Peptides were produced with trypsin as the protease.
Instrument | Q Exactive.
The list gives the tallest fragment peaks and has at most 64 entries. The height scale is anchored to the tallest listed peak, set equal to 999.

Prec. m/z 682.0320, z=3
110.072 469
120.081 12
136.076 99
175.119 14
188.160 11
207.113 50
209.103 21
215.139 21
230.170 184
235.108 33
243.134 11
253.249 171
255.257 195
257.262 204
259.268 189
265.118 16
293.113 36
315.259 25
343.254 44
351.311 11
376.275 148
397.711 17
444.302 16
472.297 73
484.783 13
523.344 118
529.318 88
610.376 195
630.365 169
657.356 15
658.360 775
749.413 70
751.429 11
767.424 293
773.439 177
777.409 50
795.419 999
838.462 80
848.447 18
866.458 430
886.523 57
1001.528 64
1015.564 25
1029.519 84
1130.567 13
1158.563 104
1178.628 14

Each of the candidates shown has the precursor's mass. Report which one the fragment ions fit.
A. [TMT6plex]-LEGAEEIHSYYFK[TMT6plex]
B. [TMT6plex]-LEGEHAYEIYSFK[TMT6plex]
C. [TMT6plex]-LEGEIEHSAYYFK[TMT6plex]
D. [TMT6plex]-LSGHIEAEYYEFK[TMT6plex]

Candidate B, [TMT6plex]-LEGEHAYEIYSFK[TMT6plex]. Matches (b and y ions) = 6 for A, 15 for B, 6 for C and 3 for D.

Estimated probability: 0.99
Assignments:
110.072: immonium H
120.081: immonium F
136.076: immonium Y
207.113: internal AY-CO
209.103: internal HA
215.139: internal EI-CO
230.170: intact tag
235.108: internal AY
243.134: internal EI
265.118: internal YE-CO
293.113: internal YE
315.259: a_1
343.254: b_1
376.275: y_1
444.302: a_2
472.297: b_2
523.344: y_2
529.318: b_3
610.376: y_3
630.365: a_4
658.360: b_4
767.424: a_5
773.439: y_4
777.409: b_5-H2O
795.419: b_5
838.462: a_6
848.447: b_6-H2O
866.458: b_6
886.523: y_5
1001.528: a_7
1015.564: y_6
1029.519: b_7
1130.567: a_8
1158.563: b_8
1178.628: y_7